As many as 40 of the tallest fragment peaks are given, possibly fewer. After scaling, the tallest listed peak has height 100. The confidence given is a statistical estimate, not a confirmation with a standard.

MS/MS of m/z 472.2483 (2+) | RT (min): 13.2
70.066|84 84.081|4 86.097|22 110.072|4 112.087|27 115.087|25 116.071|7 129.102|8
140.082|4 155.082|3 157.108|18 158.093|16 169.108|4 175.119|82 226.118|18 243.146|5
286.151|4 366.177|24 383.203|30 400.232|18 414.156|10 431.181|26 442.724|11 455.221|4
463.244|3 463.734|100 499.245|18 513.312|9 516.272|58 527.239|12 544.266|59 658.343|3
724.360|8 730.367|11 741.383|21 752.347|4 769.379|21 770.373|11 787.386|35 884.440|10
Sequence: RGGC[Carbamidomethyl]LPQR (confidence 99%)
PTMs: carbamidomethylation on C4
Molecular formula: C37H66N16O11S
Intensity explained: 82%
Backbone bonds with an ion: 5 of 7
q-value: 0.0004
Taxon: Dreissena polymorpha
Annotation:
463.734,prec-NH3^2
70.066,imm P
175.119,y1
544.266,b5
516.272,a5
787.386,y7
383.203,y3-NH3
112.087,imm R-NH3
431.181,b4
86.097,imm L/I
741.383,a7
769.379,b7
226.118,internal PQ
400.232,y3
157.108,y1-H2O
158.093,y1-NH3
527.239,b5-NH3
730.367,y6
414.156,b4-NH3
513.312,y4
752.347,b7-NH3
286.151,y2-NH3
463.244,prec-H2O^2

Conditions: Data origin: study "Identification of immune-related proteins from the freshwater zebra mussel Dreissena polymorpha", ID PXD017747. The sample was sourced from Dreissena polymorpha. Hemolymph centrifuged into hemocytes (Tri-reagent extraction) and plasma (acetone precipitation); short SDS-PAGE migration, single band, trypsin digestion; nanoLC C18 90 min gradient, Q Exactive HF data-dependent Top20, spectral counting. The proteins were cleaved with trypsin. Measurements were performed with Q Exactive HF as the instrument.